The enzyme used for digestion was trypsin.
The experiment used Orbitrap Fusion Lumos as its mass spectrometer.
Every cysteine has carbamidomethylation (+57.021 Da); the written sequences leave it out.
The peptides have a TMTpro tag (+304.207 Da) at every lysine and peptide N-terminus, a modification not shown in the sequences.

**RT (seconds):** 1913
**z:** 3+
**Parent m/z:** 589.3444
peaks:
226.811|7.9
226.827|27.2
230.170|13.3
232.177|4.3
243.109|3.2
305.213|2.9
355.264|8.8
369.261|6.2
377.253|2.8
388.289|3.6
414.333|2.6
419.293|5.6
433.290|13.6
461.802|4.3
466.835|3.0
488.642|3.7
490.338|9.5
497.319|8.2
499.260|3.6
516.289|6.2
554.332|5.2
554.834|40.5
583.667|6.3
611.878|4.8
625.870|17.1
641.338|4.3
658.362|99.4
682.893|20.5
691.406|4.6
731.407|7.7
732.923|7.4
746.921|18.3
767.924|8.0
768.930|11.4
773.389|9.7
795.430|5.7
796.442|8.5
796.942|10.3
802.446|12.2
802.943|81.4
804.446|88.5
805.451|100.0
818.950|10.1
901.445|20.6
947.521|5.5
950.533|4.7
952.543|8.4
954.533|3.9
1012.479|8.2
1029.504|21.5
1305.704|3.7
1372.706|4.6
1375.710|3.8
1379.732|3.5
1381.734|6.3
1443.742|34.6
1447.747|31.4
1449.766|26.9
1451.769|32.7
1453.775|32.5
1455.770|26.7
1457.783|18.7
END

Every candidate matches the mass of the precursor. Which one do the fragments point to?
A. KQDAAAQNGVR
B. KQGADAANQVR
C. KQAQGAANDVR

Answer: B

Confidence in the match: near certain
Annotated peaks:
y4	516.289
y6	658.362
y7	773.389
y9	901.445
y10	1029.504
b1^2	369.261
b2^2	433.290
b3^2	461.802
b4^2	497.319
b5^2	554.834
b7^2	625.870
b8^2	682.893
b9^2	746.921
y4-NH3	499.260
y6-NH3	641.338
y10-NH3	1012.479
precursor-NH3^3	583.667
whole tag	305.213